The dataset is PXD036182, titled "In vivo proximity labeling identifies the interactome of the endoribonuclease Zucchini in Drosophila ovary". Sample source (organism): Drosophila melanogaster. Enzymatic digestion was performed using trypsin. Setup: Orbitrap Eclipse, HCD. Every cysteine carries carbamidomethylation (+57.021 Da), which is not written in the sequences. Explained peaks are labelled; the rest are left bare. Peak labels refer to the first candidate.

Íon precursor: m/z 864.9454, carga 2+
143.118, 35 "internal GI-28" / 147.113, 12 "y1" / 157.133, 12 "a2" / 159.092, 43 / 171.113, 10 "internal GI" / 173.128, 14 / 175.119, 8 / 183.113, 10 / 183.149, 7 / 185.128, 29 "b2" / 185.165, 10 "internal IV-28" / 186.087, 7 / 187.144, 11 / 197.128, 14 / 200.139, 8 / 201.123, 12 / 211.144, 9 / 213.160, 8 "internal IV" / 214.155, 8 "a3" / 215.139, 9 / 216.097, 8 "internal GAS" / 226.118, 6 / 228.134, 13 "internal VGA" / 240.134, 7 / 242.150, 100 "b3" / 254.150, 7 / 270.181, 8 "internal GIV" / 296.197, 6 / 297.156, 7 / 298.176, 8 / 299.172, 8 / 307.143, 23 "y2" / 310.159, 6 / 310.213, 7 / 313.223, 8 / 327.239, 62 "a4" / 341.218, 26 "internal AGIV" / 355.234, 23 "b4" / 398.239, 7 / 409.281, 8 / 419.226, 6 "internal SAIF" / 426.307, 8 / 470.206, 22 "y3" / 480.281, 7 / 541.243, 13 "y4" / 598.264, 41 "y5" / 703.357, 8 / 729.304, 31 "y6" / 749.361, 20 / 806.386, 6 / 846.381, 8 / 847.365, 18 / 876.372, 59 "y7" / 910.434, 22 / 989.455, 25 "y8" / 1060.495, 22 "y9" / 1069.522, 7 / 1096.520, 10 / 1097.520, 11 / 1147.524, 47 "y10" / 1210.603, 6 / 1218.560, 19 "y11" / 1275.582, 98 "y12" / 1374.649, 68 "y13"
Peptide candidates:
* LAGIVGASAIFMGAYCK | 99%
Modified residues: only the fixed ones
Elemental formula: C78H125N19O21S2
Precursor error: +1.4 ppm
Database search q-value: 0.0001
Residues the ladder does not order: L1-A2